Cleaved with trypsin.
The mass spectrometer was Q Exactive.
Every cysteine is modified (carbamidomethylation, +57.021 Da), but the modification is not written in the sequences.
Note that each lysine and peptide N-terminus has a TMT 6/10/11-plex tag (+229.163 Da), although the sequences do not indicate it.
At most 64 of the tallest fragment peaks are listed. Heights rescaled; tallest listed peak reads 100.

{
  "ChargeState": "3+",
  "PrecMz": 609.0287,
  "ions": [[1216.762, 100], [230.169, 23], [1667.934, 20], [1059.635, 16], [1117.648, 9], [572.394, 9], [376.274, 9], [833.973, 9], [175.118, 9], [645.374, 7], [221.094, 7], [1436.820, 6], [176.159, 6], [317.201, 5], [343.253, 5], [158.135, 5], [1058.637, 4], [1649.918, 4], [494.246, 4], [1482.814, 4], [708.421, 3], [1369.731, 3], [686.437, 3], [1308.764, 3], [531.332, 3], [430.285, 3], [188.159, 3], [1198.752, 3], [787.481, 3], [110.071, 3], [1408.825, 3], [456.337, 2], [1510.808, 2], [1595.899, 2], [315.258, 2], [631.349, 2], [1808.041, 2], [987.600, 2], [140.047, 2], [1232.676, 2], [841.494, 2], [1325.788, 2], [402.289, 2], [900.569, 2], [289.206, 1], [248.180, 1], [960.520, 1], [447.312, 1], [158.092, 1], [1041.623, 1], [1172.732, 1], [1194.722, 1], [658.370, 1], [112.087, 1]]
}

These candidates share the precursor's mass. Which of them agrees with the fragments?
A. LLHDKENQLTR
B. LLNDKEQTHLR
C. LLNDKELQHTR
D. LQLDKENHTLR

A
How many b and y ions does each candidate match? 12 for A, 5 for B, 5 for C and 4 for D.

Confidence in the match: 0.99
Peak labels:
110.071  Imm-H
112.087  Imm-R-NH3
158.092  y1-NH3
175.118  y1
230.169  intact tag
315.258  a1
343.253  b1
456.337  b2
631.349  y5
708.421  b4
1117.648  y7
1194.722  b6
1232.676  y8
1308.764  b7
1369.731  y9
1408.825  a8
1436.820  b8
1482.814  y10